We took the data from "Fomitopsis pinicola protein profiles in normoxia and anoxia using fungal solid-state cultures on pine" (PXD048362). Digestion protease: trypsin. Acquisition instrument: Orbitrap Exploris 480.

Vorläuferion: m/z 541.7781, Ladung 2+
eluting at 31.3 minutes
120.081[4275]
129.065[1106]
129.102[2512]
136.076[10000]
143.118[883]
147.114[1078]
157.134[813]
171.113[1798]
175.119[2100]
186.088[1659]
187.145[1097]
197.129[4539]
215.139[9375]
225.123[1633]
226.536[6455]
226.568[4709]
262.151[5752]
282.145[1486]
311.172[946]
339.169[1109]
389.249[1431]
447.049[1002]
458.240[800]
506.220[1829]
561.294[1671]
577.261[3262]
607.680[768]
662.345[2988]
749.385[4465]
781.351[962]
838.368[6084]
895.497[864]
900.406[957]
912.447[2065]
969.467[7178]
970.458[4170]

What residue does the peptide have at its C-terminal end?
Arginine, symbol R.

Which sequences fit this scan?
  IGYSTGDTLR 99%

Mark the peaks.
175.119 = y1; 389.249 = y3; 561.294 = y5; 662.345 = y6; 749.385 = y7; 912.447 = y8; 969.467 = y9; 171.113 = b2; 143.118 = a2; 136.076 = imm(Y)

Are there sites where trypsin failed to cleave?
No.

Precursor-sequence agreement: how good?
Using the theoretical m/z of 541.7775, one obtains an error of +1.2 ppm.